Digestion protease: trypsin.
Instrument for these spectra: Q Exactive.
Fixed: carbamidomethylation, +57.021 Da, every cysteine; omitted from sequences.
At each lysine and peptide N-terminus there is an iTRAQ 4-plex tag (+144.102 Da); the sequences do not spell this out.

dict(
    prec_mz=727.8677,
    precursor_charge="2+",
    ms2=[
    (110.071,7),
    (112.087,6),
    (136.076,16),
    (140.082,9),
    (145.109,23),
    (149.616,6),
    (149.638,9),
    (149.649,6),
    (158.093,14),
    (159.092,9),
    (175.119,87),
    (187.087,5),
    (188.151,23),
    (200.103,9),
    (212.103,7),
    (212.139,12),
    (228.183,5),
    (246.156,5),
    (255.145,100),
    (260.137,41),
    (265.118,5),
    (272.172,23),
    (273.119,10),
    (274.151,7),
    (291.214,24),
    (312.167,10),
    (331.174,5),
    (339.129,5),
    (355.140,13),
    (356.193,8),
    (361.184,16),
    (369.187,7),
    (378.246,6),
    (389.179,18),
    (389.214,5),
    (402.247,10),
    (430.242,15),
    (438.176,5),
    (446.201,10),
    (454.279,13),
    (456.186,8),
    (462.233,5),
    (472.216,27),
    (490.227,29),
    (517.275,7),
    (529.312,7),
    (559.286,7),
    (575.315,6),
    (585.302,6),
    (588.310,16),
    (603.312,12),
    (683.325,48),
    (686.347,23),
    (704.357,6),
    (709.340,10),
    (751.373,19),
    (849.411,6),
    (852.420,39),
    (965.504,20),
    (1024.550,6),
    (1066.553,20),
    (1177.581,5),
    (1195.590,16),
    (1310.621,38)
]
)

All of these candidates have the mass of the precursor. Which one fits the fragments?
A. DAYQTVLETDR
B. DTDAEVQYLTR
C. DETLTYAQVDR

C, i.e. DETLTYAQVDR. Number of matched b and y ions: 4 for A, 4 for B and 14 for C.

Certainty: high
Marked peaks: y1 175.119, b1 260.137, y7 852.420, b3 490.227, b3-H2O 472.216, cleaved tag 145.109, b5-H2O 686.347, y8 965.504, y9 1066.553, y6 751.373, b2 389.179, y10 1195.590, immonium Y 136.076, a2 361.184, y5 588.310, y1-NH3 158.093, b4 603.312, y2-NH3 273.119, int AQ 200.103, y4 517.275, b5 704.357, immonium R-NH3 112.087, b6-H2O 849.411, a4 575.315, b4-H2O 585.302, int TY 265.118, a3 462.233, y3 389.214, y10-H2O 1177.581